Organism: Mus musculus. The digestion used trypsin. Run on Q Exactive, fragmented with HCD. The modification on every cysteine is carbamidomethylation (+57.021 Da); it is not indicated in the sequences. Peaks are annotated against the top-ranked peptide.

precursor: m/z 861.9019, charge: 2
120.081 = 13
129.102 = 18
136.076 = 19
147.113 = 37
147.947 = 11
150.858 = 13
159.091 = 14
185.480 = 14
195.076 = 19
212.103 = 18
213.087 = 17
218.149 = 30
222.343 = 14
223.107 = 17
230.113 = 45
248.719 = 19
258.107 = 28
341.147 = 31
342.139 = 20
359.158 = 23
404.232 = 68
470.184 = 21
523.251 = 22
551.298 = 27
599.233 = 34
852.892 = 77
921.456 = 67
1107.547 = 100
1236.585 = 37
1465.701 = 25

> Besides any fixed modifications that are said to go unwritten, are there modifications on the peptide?
No, none to report.

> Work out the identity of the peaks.
1107.547: y8
852.892: precursor-H2O(2+)
404.232: y3
921.456: y7
230.113: a2
147.113: y1
1236.585: y9
599.233: b5-NH3
341.147: b3-H2O
218.149: y2
258.107: b2
551.298: y4
1465.701: y11
359.158: b3
470.184: b4-NH3
129.102: y1-H2O
159.091: immonium W
120.081: immonium F

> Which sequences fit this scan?
1. QETQEWNQQFWAK | 99%

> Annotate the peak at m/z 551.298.
That peak, m/z 551.298, is y4: the last 4 residues (FWAK), charge 1+.

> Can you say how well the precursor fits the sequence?
The theoretical value, m/z 861.8972, yields a relative error of +5.5 ppm.

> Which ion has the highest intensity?
The ion observed at m/z 1107.547 is y8. It represents the last 8 residues (WNQQFWAK), charge 1+.